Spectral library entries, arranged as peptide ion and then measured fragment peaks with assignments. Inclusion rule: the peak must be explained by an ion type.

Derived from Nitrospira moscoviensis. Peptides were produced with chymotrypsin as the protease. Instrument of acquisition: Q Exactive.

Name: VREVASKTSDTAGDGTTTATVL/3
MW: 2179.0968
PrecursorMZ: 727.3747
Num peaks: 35
155.082 293 int(TA-H2O)
173.093 325 int(TA)
173.129 669 int(TV-CO)
175.108 134 int(TT-CO)
185.093 459 int(TT-H2O)
201.124 533 int(TV)
203.103 197 int(TT)
231.171 753 y(2)
239.151 206 b(2)-NH3
256.130 999 int(TTA-H2O)
256.177 128 b(2)
274.141 134 int(TTA)
484.290 489 b(4)
527.330 125 a(5)
537.284 221 b(10)(2+)
555.327 808 b(5)
578.804 107 b(11)-H2O(2+)
587.809 116 b(11)(2+)
624.345 117 b(6)-H2O
642.360 593 b(6)
651.836 175 b(13)(2+)
709.351 723 b(14)(2+)
737.863 378 b(15)(2+)
770.454 253 b(7)
779.382 588 b(16)-H2O(2+)
788.392 314 b(16)(2+)
829.905 661 b(17)-H2O(2+)
838.911 167 b(17)(2+)
880.426 279 b(18)-H2O(2+)
889.938 142 y(19)-NH3(2+)
966.470 404 b(20)-H2O(2+)
1073.562 290 b(10)
1174.614 170 b(11)
1302.668 112 b(13)
1417.696 219 b(14)
Confidence: secure